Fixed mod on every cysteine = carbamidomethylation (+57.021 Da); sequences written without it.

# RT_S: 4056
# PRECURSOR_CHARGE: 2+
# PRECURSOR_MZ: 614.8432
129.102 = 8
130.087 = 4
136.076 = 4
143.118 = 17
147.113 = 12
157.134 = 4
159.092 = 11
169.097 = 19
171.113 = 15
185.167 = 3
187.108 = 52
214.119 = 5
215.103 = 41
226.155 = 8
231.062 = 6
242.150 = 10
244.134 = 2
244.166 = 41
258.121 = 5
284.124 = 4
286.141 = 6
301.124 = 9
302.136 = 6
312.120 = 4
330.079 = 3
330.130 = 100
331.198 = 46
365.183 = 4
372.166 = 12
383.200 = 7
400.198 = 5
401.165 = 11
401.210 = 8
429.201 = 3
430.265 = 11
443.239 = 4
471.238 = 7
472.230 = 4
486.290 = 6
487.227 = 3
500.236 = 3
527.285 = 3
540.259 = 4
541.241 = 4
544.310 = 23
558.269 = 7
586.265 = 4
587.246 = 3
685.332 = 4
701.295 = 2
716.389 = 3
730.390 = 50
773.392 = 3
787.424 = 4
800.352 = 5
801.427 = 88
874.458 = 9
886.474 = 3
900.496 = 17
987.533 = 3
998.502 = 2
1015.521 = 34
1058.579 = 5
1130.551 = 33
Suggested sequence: AVALSAETPEIK
Assignment confidence: 90%
Modifications: none
Calculated monoisotopic mass: 1227.6711 Da
Mass error: +0.6 ppm
Backbone bonds with an ion: 7 of 11
Precursor neutral mass: 1227.672 Da
Residues whose order the peaks leave open: A1-V2, E7-T8, P9-I11
Peak annotations:
m/z 129.10: y1-H2O
m/z 130.09: y1-NH3
m/z 143.12: a2
m/z 147.11: y1
m/z 171.11: b2
m/z 242.15: b3
m/z 486.29: y4
m/z 716.39: y6
m/z 787.42: y7
m/z 874.46: y8
m/z 987.53: y9
m/z 1058.58: y10
Likely also present: VDDVAWNVSPK, charge 2, m/z 615.31; its peaks: b2 215.10, y2 244.17, b3 330.13, y3 331.20, b4 429.20, y4 430.27, b5 500.24, y5 544.31, y6 730.39, y7 801.43, y8 900.50, y9 1015.52, y10 1130.55

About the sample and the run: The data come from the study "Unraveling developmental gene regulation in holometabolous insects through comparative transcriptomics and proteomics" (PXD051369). Species: Bombyx mori. Recorded for this sample: material: whole animal; time: egg, freshly laid (white); stage: egg. The protease used was trypsin. Which instrument and fragmentation? Orbitrap Exploris 480 and HCD.